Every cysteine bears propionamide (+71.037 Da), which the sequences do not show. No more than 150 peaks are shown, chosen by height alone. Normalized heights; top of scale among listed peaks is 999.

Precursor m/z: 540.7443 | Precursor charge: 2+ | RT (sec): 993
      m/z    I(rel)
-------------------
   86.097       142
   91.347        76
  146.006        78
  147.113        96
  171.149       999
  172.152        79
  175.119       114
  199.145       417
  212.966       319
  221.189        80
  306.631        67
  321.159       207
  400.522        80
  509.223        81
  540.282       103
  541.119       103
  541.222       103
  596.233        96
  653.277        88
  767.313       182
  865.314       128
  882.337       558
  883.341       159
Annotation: y(1) at 147.113, a(2) at 171.149, a(2) M+1 at 172.152, b(2) at 199.145, y(2) at 321.159, y(4) at 509.223, y(6) at 653.277, y(7) at 767.313, y(8)-NH3 at 865.314, y(8) at 882.337, y(8) M+1 at 883.341
Candidate peptides: {"VVDNGSGMCK": "99%"}
Modified residues: only the fixed ones
Calculated mass: 1079.4740 Da
Bonds covered: 6 of 9
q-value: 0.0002
Measured neutral mass: 1079.474 Da
Residues the ladder does not order: G5-S6, G7-M8

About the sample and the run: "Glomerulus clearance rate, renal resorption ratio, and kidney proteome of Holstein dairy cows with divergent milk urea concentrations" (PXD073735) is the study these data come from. Material from Bos taurus was analysed. Sample conditions: strain: German Holstein; material: kidney cortex and medulla; medium: total mixed ration, 15% crude protein. Enzyme: trypsin. The instrument used was Q Exactive HF.